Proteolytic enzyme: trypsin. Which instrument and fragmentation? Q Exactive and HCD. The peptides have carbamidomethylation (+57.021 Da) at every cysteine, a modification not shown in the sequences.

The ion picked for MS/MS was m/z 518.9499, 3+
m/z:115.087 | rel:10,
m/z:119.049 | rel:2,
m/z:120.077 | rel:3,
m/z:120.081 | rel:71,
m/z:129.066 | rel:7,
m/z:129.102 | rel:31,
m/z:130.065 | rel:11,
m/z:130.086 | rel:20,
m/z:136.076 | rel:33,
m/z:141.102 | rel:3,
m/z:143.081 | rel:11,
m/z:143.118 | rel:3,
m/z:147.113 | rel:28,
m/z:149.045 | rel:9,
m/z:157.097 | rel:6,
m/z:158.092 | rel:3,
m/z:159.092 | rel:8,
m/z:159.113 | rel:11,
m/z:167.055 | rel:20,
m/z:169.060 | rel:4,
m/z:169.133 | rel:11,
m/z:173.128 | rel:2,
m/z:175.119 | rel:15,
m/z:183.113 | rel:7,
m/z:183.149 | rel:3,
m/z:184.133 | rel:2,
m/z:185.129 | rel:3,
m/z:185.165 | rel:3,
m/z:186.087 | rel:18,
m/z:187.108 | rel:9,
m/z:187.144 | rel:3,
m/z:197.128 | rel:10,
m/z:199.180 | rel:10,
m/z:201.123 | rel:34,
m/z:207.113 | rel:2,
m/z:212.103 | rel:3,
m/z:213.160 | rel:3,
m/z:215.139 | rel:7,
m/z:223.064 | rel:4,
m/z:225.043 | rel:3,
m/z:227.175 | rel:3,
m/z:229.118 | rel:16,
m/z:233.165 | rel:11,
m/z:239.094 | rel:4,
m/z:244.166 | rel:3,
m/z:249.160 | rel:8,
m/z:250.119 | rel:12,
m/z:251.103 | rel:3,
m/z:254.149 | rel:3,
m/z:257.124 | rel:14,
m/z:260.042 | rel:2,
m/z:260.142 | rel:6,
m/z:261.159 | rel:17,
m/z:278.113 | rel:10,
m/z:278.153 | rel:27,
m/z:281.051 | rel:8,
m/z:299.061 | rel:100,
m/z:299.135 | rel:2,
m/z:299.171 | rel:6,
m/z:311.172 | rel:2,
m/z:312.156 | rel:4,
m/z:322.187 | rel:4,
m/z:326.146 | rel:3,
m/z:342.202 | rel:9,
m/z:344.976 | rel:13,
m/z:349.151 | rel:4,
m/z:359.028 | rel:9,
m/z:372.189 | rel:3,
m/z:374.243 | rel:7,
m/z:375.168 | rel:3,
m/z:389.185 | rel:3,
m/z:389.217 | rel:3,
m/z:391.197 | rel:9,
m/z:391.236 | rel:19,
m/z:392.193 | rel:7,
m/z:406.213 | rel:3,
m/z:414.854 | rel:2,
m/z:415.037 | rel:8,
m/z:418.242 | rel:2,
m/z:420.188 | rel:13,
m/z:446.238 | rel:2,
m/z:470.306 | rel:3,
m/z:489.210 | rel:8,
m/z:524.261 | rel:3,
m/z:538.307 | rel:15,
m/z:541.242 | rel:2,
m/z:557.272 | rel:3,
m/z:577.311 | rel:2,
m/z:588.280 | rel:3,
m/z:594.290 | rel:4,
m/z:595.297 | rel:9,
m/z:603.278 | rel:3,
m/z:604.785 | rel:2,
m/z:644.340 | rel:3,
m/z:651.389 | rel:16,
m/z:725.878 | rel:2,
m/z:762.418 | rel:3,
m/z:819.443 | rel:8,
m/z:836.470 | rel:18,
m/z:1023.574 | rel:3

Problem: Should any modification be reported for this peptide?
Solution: Negative.

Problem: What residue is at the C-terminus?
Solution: It is lysine (K).

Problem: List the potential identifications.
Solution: AANYLSVGQLFLMK
P(correct): 0.99

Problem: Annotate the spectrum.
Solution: 115.09 -> a2, 120.08 -> immonium F, 129.10 -> y1-18, 130.09 -> y1-17, 136.08 -> immonium Y, 143.08 -> b2, 147.11 -> y1, 257.12 -> b3, 260.14 -> y2-18, 278.15 -> y2, 299.17 -> internal GQL, 349.15 -> internal ANY, 372.19 -> internal SVGQ, 374.24 -> internal LFL, 389.22 -> internal QLF, 391.20 -> internal NYL, 391.24 -> y3, 392.19 -> a4, 420.19 -> b4, 446.24 -> internal GQLF, 538.31 -> y4, 603.28 -> b6-17, 651.39 -> y5, 762.42 -> y6-17, 819.44 -> y7-17, 836.47 -> y7

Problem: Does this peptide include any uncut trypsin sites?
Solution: No, none.

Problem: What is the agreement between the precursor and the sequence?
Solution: Compared with the calculated m/z (518.9498), the error amounts to +0.2 ppm.